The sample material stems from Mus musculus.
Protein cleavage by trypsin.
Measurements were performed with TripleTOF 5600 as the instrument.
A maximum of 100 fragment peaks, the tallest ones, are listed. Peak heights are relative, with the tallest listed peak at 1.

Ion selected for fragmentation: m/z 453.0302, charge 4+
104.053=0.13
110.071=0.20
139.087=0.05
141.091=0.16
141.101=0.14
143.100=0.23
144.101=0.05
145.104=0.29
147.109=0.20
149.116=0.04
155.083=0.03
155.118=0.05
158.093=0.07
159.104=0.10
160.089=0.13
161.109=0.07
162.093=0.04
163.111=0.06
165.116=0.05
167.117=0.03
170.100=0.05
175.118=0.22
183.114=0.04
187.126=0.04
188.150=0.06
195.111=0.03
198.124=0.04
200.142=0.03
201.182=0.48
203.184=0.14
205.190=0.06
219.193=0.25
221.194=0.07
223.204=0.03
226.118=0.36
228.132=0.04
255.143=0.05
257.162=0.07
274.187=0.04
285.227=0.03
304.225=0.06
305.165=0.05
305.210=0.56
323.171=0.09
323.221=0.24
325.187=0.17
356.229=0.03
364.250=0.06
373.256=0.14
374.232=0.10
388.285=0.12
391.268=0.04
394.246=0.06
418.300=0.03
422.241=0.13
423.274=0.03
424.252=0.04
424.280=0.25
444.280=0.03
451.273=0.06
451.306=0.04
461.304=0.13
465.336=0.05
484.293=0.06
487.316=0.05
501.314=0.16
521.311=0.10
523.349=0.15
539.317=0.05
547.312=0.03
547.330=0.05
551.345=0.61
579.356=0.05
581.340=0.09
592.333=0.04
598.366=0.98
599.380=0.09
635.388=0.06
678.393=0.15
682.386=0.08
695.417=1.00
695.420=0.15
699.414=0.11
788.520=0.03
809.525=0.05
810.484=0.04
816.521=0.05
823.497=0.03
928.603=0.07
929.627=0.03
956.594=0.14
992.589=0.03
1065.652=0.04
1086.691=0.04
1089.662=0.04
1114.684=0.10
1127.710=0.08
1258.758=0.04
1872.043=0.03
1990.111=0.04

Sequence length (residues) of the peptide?
Peptide length = 10 residues.

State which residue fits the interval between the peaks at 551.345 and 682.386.
Between the peaks lies a gap of 131.041, matching methionine (M), for which the residue mass is 131.040.

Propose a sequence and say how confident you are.
(itraq8)-FVMK(itraq8)PPQVVR
Reliability: near certain, 99%
Other contenders: none in contention

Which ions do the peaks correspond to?
175.118 -> y1, 274.187 -> y2, 373.256 -> y3, 501.314 -> y4, 598.366 -> y5, 695.420 -> y6, 1127.710 -> y7, 1258.758 -> y8, 551.345 -> b2, 682.386 -> b3, 1114.684 -> b4, 158.093 -> y1-NH3, 257.162 -> y2-NH3, 356.229 -> y3-NH3, 484.293 -> y4-NH3, 581.340 -> y5-NH3, 678.393 -> y6-NH3, 424.280 -> a1, 523.349 -> a2, 1086.691 -> a4, 323.171 -> internal PPQ, 325.187 -> internal PQV, 422.241 -> internal PPQV, 424.252 -> internal PQVV, 521.311 -> internal PPQVV, 104.053 -> immonium M, 305.210 -> intact tag

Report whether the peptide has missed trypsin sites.
None were missed.

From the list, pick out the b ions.
b2, b3 and b4.

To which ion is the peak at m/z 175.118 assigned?
The ion y1 gives the peak at m/z 175.118; it corresponds to the last residue (R), charge 1+.